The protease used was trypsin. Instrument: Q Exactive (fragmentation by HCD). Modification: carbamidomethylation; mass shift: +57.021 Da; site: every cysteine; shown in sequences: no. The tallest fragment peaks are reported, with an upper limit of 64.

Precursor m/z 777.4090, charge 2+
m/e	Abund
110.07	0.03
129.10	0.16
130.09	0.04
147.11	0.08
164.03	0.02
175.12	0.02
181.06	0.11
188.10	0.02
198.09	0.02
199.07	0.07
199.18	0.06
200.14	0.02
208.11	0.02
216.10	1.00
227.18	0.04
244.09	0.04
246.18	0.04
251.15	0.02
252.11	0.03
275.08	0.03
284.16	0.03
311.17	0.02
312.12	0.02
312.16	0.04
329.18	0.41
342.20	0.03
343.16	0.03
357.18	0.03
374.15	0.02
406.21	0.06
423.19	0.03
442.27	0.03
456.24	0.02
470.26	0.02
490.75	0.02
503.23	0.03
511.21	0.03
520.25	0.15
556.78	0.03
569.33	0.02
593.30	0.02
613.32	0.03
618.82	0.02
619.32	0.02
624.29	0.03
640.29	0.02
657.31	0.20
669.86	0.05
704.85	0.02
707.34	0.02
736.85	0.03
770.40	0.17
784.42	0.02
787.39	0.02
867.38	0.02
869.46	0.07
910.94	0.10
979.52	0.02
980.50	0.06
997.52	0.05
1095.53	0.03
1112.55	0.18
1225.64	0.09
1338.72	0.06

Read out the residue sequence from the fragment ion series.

The precursor's neutral mass is 1552.803 Da, given m/z 777.4090 and charge 2+.

y series from the C-terminal end, starting value H2O + H+ (19.018):
y1 147.11: +128.09 = K
y2 246.18: +99.07 = V
y3 406.21: +160.03 = C(+57.02)
y4 520.25: +114.04 = N
y5 657.31: +137.06 = H
y6 770.40: +113.09 = L/I
y7 869.46: +99.06 = V
y8 997.52: +128.06 = Q
y9 1112.55: +115.03 = D
y10 1225.64: +113.09 = L/I
y11 1338.72: +113.08 = L/I
Remaining mass between the last y ion and MH+: 215.09 = a gap that fits N + T, or Q + S (order open)

b ladder as read from the N-terminus, with a proton (1.007) as the base:
b2 216.10: +215.09 = a gap that fits N + T, or Q + S (order open)
b3 329.18: +113.08 = L/I
b4 442.27: +113.09 = L/I
b? 784.42: +342.15 = a gap, left open

What the steps support is [215.09 Da]LLDQVLHNCVK; they leave the rest open. Each L may be isoleucine.

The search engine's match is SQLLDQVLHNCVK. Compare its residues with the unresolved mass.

215.09: SQ, 215.091 by calculation
Its calculated mass is 1552.803 Da, and the precursor gives 1552.803.

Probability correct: 0.99
Fragment matches: imm. H at 110.07, y(1)-H2O at 129.10, y(1)-NH3 at 130.09, y(1) at 147.11, a(2) at 188.10, b(2)-H2O at 198.09, b(2)-NH3 at 199.07, internal LL-CO at 199.18, b(2) at 216.10, internal LL at 227.18, internal DQ at 244.09, y(2) at 246.18, internal LH at 251.15, internal HN at 252.11, internal NC at 275.08, b(3)-H2O at 311.17, b(3)-NH3 at 312.16, b(3) at 329.18, internal LLD at 342.20, internal DQV at 343.16, internal LDQ at 357.18, internal NCV at 374.15, y(3) at 406.21, b(4) at 442.27, internal LDQV at 456.24, internal QLLD at 470.26, y(8)-NH3++ at 490.75, y(4)-NH3 at 503.23, internal HNCV at 511.21, y(4) at 520.25, y(9)++ at 556.78, y(10)++ at 613.32, y(5)-NH3 at 640.29, y(5) at 657.31, y(11)++ at 669.86, y(6) at 770.40, b(7) at 784.42, y(7) at 869.46, y(8)-NH3 at 980.50, y(8) at 997.52, y(9)-NH3 at 1095.53, y(9) at 1112.55, y(10) at 1225.64, y(11) at 1338.72